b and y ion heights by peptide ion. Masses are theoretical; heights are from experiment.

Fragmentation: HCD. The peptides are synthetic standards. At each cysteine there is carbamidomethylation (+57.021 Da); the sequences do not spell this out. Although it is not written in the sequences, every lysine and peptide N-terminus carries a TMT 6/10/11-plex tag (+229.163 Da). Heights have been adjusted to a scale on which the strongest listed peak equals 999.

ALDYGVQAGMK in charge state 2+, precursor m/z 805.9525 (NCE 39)
301.207 548 b_1
376.276 344 y_1
414.291 215 b_2
507.316 118 y_2
529.318 999 b_3
564.338 290 y_3
635.375 290 y_4
692.382 161 b_4
749.403 322 b_5
763.433 183 y_5
848.472 161 b_6
862.502 54 y_6
919.523 129 y_7
976.530 150 b_7
1047.567 64 b_8
1082.587 150 y_8
1104.589 64 b_9
1197.614 75 y_9
1235.629 32 b_10
1310.698 43 y_10

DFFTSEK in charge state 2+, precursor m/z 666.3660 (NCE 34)
345.197 999 b_1
376.276 549 y_1
492.266 500 b_2
505.318 200 y_2
592.350 470 y_3
639.334 430 b_3
693.398 549 y_4
740.382 270 b_4
827.414 140 b_5
840.466 360 y_5
956.456 180 b_6
987.535 370 y_6

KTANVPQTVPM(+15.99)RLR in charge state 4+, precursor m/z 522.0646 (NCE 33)
175.119 160 y_1
222.656 10 y_3++
288.203 100 y_2
294.218 60 b_1++
344.700 70 y_5++
344.742 40 b_2++
380.260 70 b_3++
394.234 20 y_6++
437.282 350 b_4++
486.816 999 b_5++
535.342 20 b_6++
557.313 50 y_9++
599.371 330 b_7++
600.018 20 b_12+++
637.713 60 b_13+++
649.895 250 b_8++
663.869 20 y_11++
688.392 120 y_5
699.429 50 b_9++
749.912 20 y_13++
787.461 10 y_6
873.556 10 b_4
972.624 50 b_5

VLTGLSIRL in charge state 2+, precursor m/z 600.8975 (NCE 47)
132.102 40 y_1
288.203 220 y_2
329.239 889 b_1
401.287 80 y_3
442.323 420 b_2
488.319 90 y_4
535.350 60 b_8++
543.370 310 b_3
600.392 999 b_4
601.403 310 y_5
658.425 90 y_6
713.476 470 b_5
759.472 380 y_7
800.508 340 b_6
872.556 170 y_8

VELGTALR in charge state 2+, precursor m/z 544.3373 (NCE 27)
175.119 999 y_1
288.203 120 y_2
329.239 340 b_1
359.240 10 y_3
458.281 240 b_2
460.288 10 y_4
517.309 50 y_5
628.387 20 b_4
630.393 110 y_6
729.434 50 b_5
759.436 90 y_7
800.472 120 b_6

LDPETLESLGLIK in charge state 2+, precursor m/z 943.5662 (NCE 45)
343.254 270 b_1
376.276 290 y_1
458.281 999 b_2
489.360 130 y_2
555.334 30 b_3
602.444 40 y_3
659.465 100 y_4
684.377 110 b_4
772.549 30 y_5
785.424 90 b_5
859.581 30 y_6
898.508 40 b_6
988.624 10 y_7
1027.551 50 b_7
1114.583 40 b_8
1284.688 20 b_10

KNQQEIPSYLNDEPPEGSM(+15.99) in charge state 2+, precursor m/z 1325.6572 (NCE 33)
166.053 20 y_1
253.085 20 y_2
310.107 20 y_3
536.202 130 y_5
587.428 70 b_1
633.255 999 y_6
701.471 40 b_2
762.297 20 y_7
773.935 60 b_9++
829.530 50 b_3
830.477 40 b_10++
887.499 40 b_11++
945.012 160 b_12++
957.588 80 b_4
1009.533 130 b_13++
1058.060 30 b_14++
1086.631 340 b_5
1171.107 20 b_16++
1199.715 509 b_6
1296.768 10 b_7
1383.800 30 b_8
1451.599 20 y_13
1546.863 30 b_9
1659.947 20 b_10
1889.017 20 b_12

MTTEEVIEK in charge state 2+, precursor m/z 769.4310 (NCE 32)
361.211 789 b_1
376.276 929 y_1
462.258 430 b_2
505.318 789 y_2
563.306 230 b_3
618.402 759 y_3
692.349 440 b_4
717.471 490 y_4
821.391 999 b_5
846.513 420 y_5
920.460 989 b_6
975.556 280 y_6
1033.544 619 b_7
1076.604 410 y_7
1162.586 519 b_8
1177.651 689 y_8

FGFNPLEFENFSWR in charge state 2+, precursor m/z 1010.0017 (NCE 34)
175.119 350 y_1
361.198 110 y_2
377.239 500 b_1
434.260 340 b_2
448.230 100 y_3
581.328 440 b_3
595.299 80 y_4
662.820 10 y_10++
695.371 999 b_4
709.342 340 y_5
792.424 70 b_5
838.384 80 y_6
905.508 150 b_6
985.453 290 y_7
1034.551 360 b_7
1114.495 110 y_8
1181.619 70 b_8
1227.579 30 y_9
1310.662 90 b_9
1324.632 370 y_10
1424.705 40 b_10
1438.675 80 y_11
1571.773 20 b_11
1585.743 20 y_12
1642.765 70 y_13